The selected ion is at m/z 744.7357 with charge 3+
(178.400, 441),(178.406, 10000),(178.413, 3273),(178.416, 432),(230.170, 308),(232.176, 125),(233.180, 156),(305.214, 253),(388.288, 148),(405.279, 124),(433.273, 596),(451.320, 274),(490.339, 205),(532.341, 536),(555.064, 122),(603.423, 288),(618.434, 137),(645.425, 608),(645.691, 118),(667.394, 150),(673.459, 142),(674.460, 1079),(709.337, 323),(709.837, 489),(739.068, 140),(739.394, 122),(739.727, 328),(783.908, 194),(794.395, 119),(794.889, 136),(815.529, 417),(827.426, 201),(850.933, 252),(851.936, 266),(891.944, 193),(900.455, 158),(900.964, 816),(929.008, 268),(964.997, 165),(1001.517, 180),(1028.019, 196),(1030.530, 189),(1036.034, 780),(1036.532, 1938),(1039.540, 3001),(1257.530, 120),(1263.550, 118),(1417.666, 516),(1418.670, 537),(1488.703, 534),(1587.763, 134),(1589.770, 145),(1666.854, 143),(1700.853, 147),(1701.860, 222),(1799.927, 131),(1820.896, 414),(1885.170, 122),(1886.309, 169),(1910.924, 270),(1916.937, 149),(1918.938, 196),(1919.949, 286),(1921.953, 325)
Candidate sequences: no peptide assigned
Precursor neutral mass: 2231.185 Da

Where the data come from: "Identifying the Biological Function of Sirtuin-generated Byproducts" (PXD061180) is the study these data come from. The sample under study is from Homo sapiens. The sample: strain: HCT116; material: cell lysate; extract: soluble fraction after 48-58 °C heat gradient; multiplexed treatments: water control, O-acetyl-ADP-ribose, ADP-ribose, nicotinamide, NAD, AMP (1 mM each). Proteolytic enzyme: trypsin. The fragmentation method was HCD, and the measurements were made on Orbitrap Fusion Lumos.